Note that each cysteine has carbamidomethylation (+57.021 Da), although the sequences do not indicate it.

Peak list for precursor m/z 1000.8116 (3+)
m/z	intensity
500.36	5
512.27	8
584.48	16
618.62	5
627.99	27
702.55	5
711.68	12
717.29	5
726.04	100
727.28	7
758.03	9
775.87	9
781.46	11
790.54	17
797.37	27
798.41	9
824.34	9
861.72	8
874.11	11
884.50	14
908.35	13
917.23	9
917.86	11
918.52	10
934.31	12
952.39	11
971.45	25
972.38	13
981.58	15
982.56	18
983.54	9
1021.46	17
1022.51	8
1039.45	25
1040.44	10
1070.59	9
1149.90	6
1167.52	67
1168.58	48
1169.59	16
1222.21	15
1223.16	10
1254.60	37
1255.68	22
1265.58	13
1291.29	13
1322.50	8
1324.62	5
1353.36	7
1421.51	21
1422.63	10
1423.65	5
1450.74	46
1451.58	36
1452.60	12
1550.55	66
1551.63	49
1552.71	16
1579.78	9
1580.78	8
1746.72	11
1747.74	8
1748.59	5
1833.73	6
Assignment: SLGYHGSSYSPEGVEPVSPVSSPSLTHDK
Confidence: 99%
Precursor error: -0.6 ppm
Cleavages seen: 16 of 28
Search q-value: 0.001
Protein match: Nuclear receptor corepressor 2 (NCOR2, Q9Y618)
Neutral mass: 2999.413 Da
Interpreted peaks:
500.36	5	y4
512.27	8	n/a
584.48	16	y11++
618.62	5	n/a
627.99	27	y12++
702.55	5	n/a
711.68	12	b14++
717.29	5	n/a
726.04	100	y14++
727.28	7	n/a
758.03	9	n/a
775.87	9	b15++
781.46	11	y15-H2O++
790.54	17	y15++
797.37	27	y7
798.41	9	y7 iso1
824.34	9	b16++
861.72	8	n/a
874.11	11	b17++
884.50	14	y8
908.35	13	b18-H2O++
917.23	9	n/a
917.86	11	b18++
918.52	10	n/a
934.31	12	b9-H2O or y27+++
952.39	11	b9
971.45	25	y9
972.38	13	y9 iso1
981.58	15	y19++
982.56	18	n/a
983.54	9	n/a
1021.46	17	b10-H2O
1022.51	8	b10-H2O iso1
1039.45	25	b10
1040.44	10	b10 iso1
1070.59	9	y10
1149.90	6	y22++
1167.52	67	y11
1168.58	48	y11 iso1
1169.59	16	n/a
1222.21	15	y24++
1223.16	10	n/a
1254.60	37	y12
1255.68	22	y12 iso1
1265.58	13	b12
1291.29	13	n/a
1322.50	8	b13
1324.62	5	n/a
1353.36	7	n/a
1421.51	21	b14
1422.63	10	b14 iso1
1423.65	5	n/a
1450.74	46	y14
1451.58	36	y14 iso1
1452.60	12	n/a
1550.55	66	b15
1551.63	49	b15 iso1
1552.71	16	n/a
1579.78	9	y15
1580.78	8	y15 iso1
1746.72	11	b17
1747.74	8	b17 iso1
1748.59	5	n/a
1833.73	6	b18

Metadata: The sample analysed here came from Homo sapiens. Sample conditions: strain: MCF-7; material: cells; extract: immunoprecipitate, in-gel trypsin digest. Enzyme: trypsin. The fragment scans are low resolution (about ±0.5 m/z).